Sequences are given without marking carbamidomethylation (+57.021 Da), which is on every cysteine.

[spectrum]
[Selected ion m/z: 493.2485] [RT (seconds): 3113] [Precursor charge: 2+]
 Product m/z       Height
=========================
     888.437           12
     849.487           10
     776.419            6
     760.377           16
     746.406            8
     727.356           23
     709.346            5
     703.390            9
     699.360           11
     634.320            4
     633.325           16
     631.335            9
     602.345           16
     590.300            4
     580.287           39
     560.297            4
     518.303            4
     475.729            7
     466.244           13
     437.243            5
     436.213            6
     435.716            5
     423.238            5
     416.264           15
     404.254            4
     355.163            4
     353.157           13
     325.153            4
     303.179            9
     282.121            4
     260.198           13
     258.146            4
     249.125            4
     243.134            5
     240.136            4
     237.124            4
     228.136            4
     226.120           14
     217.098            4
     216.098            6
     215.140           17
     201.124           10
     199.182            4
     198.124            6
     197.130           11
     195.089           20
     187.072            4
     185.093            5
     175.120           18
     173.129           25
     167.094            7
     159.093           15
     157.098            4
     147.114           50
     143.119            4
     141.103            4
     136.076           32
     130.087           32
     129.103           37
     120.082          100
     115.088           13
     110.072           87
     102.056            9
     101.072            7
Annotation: y1 +R = 175.120 | y3 +TF = 423.238 | y4 +H = 560.297 | y5 +A = 631.335 | y6 +E = 760.377 | y7 +Q = 888.437 | b2 +PQ = 226.120 | b3 +E = 355.163 | y7-H2O(2+) = 435.716 | y7-NH3(2+) = 436.213 | a2 = 198.124 | imm Q = 101.072 | imm E = 102.056 | imm H = 110.072 | imm F = 120.082
Ranked matches:
* PQEAHTFR (confidence 0.85)
Calculated monoisotopic mass: 984.4777 Da | Cleavages seen: 6 of 7 | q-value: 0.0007 | Source protein: Multiple drug resistance-associated protein-like transporter 1 (MLT1, Q5A762) | Residues: 1426-1433 | Cleavage: one end was not made by the enzyme | Residues the ladder does not order: T6-F7

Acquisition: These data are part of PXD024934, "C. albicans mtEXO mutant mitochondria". Species of origin: Candida albicans. The proteins were cleaved with trypsin. Note that the data were acquired on LTQ Orbitrap Elite with HCD fragmentation.